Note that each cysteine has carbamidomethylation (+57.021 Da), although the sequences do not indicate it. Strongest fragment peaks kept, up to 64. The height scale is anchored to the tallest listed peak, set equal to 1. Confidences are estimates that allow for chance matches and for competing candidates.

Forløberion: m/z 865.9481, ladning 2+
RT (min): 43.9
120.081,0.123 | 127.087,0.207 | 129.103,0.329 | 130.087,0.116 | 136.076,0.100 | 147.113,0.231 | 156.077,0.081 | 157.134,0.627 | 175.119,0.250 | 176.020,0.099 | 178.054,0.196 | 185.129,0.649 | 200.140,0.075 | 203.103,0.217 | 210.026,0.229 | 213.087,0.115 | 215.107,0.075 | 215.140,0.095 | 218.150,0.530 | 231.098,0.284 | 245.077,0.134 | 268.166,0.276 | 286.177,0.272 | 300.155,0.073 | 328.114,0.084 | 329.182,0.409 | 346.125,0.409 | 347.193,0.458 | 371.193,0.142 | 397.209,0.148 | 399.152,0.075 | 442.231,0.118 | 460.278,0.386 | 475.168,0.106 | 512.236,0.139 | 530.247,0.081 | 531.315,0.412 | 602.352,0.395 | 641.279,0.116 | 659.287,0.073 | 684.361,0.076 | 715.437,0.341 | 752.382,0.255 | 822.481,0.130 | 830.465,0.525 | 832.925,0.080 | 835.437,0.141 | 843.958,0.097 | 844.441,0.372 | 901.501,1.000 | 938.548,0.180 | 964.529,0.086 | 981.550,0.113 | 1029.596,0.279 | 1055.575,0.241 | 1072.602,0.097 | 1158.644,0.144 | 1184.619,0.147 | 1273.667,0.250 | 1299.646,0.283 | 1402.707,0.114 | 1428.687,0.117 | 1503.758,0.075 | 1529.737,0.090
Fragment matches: 147.11 y1 +K, 218.15 y2 +A, 347.19 y3 +E, 460.28 y4 +I, 531.32 y5 +A, 602.35 y6 +A, 715.44 y7 +L, 830.47 y8 +D, 901.50 y9 +A, 1072.60 y10 +K[+43.0058], 185.13 b2 +AL, 286.18 b3 +T, 530.25 b5 +ED, 659.29 b6 +E, 129.10 y1-H2O, 130.09 y1-NH3, 200.14 y2-H2O, 329.18 y3-H2O, 1055.58 y10-NH3, 1184.62 y11-NH3, 1299.65 y12-NH3, 1428.69 y13-NH3, 1529.74 y14-NH3, 268.17 b3-H2O, 397.21 b4-H2O, 512.24 b5-H2O, 641.28 b6-H2O, 157.13 a2, 203.10 int TE-CO, 213.09 int TE-H2O, 215.14 int LT, 231.10 int TE, 245.08 int ED, 300.16 int ADL, 328.11 int TED-H2O, 346.13 int TED, 371.19 int ADLA, 475.17 int TEDE
Leading candidate: ALTEDEK[+43.0058]ADLAAIEAK
Posterior probability: 0.90
Molecular formula: C73H123N19O29; Matched intensity: 72%; Bond coverage: 13 of 15; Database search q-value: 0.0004; Protein match: Periplasmic heavy metal sensor (NITINOP_2655, A0A0S4KYV7); Precursor neutral mass: 1729.882 Da; Residues whose order the peaks leave open: A1-L2, E4-D5

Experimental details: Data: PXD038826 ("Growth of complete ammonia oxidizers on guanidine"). Organism of origin: Candidatus Nitrospira inopinata. Proteins were proteolysed with trypsin. How were the spectra acquired? On Q Exactive HF, using HCD.